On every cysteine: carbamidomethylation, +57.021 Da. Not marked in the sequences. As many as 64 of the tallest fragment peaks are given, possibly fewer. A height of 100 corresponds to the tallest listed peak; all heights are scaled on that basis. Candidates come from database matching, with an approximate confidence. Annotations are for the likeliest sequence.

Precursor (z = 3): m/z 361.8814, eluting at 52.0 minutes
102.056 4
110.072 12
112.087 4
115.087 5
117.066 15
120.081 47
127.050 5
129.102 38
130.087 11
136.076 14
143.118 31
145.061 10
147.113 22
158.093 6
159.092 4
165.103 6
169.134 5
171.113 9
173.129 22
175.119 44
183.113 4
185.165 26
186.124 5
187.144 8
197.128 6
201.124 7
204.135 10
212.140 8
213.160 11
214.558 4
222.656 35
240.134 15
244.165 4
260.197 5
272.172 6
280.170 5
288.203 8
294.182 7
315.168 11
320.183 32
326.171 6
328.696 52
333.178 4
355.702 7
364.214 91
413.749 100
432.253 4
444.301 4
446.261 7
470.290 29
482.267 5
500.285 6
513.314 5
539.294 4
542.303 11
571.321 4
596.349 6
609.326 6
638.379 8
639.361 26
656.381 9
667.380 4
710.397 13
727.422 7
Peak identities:
* 175.119 = y1 +R
* 288.203 = y2 +L
* 444.301 = y3 +R
* 222.656 = y3++
* 280.170 = y4++ +D
* 656.381 = y5 +P
* 328.696 = y5++
* 727.422 = y6 +A
* 364.214 = y6++
* 413.749 = y7++ +V
* 470.290 = y8++ +L
* 145.061 = b2 +GS
* 158.093 = y1-NH3
* 542.303 = y4-NH3
* 638.379 = y5-H2O
* 639.361 = y5-NH3
* 320.183 = y5-NH3++
* 710.397 = y6-NH3
* 355.702 = y6-NH3++
* 127.050 = b2-H2O
* 240.134 = b3-H2O
* 446.261 = b9-H2O++
* 117.066 = a2
* 143.118 = internal VA-CO
* 171.113 = internal VA
* 173.129 = internal SL-CO
* 183.113 = internal SL-H2O
* 185.165 = internal LV-CO
* 201.124 = internal SL
* 213.160 = internal LV
* 112.087 = R-NH3 immonium
Peptide candidates:
1) GSLVAPDRLR | 99%
Mods: none; Calculated mass: 1082.6196 Da; Error: +2.5 ppm; Explained intensity: 69%; Backbone bonds with an ion: 8 of 9; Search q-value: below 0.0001; Measured neutral mass: 1082.622 Da; Order taken from the database: G1-S2

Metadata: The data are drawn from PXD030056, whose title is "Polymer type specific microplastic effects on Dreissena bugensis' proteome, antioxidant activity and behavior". Biological source: Dreissena rostriformis bugensis. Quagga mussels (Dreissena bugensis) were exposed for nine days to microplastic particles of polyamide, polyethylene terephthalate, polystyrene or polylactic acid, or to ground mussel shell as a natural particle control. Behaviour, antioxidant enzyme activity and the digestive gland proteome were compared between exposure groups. Sample details: material: digestive gland. Proteolysis was carried out with trypsin. Measured on Q Exactive HF-X.